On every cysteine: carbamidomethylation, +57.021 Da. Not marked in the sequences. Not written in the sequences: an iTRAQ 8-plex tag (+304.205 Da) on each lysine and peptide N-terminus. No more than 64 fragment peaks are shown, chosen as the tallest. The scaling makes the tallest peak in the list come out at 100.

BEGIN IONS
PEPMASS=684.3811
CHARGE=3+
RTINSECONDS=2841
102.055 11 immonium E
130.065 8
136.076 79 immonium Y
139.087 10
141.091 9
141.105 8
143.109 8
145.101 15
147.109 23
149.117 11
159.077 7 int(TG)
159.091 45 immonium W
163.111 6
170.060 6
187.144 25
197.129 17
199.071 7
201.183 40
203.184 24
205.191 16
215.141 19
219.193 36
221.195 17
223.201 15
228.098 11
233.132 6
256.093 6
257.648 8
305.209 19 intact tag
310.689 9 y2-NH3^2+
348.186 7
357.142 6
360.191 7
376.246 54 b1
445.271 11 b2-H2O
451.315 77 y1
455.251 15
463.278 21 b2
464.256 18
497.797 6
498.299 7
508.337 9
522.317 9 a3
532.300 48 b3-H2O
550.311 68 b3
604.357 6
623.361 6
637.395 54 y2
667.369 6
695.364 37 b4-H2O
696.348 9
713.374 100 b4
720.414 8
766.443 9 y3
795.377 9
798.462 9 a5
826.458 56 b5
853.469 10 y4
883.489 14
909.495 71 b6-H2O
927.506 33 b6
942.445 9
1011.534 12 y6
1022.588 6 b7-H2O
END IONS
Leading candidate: ASSYLTLTGSEWK - very strong, 99%
Theoretical neutral mass: 2050.1196 Da; Mass error: +0.9 ppm; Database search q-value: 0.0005; Measured neutral mass: 2050.121 Da

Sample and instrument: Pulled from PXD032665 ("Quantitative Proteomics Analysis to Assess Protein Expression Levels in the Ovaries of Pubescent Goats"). The sample was obtained from Capra hircus. Recorded for this sample: strain: Anhui white goat; material: ovary; itraq mix: prepubertal and pubertal ovaries. Digestion of the proteins employed trypsin. MS instrument: Q Exactive HF.